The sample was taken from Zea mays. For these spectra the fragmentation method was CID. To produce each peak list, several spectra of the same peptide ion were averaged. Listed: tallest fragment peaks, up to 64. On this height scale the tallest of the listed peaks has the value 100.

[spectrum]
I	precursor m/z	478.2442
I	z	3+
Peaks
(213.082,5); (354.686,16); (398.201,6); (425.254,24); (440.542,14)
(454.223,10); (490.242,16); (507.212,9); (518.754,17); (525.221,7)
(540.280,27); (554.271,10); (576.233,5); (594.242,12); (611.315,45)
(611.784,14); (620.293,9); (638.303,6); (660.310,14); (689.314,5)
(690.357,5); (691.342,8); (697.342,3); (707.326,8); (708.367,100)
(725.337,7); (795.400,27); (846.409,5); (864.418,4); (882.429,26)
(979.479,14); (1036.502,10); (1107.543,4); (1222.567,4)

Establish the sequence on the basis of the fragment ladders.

Precursor at m/z 478.2442 and 3+, hence neutral mass 1431.711 Da.

The y series is read from the C-terminus and starts from water plus a proton (19.018):
y ion 425.254: +406.236 = a gap, left open
y ion 540.280: +115.026 = D
y ion 611.315: +71.035 = A
y ion 708.367: +97.052 = P
y ion 795.400: +87.033 = S
y ion 882.429: +87.029 = S
y ion 979.479: +97.050 = P
y ion 1036.502: +57.023 = G
y ion 1107.543: +71.041 = A
y ion 1222.567: +115.024 = D
Last y ion to whole peptide (MH+): 210.15 = a gap consistent with L/I + P

b series, reading in from the N-terminus, initial value a proton (1.007):
b ion 454.223: +453.216 = a gap, left open
b ion 638.303: +184.080 = a gap consistent with P + S
b ion 725.337: +87.034 = S

Combined: [gap 210.15]DAGPSSPAD[gap 406.236]. These steps give only the mass of each gap.

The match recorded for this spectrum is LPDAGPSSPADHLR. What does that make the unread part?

- LP: calculated 210.137, observed 210.15
- HLR: calculated 406.244, observed 406.236
Total: 1431.711 Da calculated, 1431.711 Da from the precursor.

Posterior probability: 99%
Fragment assignments:
213.082  internal-PD
354.686  y6(2+)
398.201  y7(2+)
425.254  y3
440.542  y13(3+)
454.223  b5
490.242  y9(2+)
518.754  y10(2+)
525.221  internal-PDAGPS
540.280  y4
554.271  y11(2+)
611.315  y5
611.784  y12(2+)
620.293  b7-H2O
638.303  b7
660.310  y13(2+)
690.357  y6-H2O
691.342  y6-NH3
697.342  a8
707.326  b8-H2O
708.367  y6
725.337  b8
795.400  y7
864.418  y8-H2O
882.429  y8
979.479  y9
1036.502  y10
1107.543  y11
1222.567  y12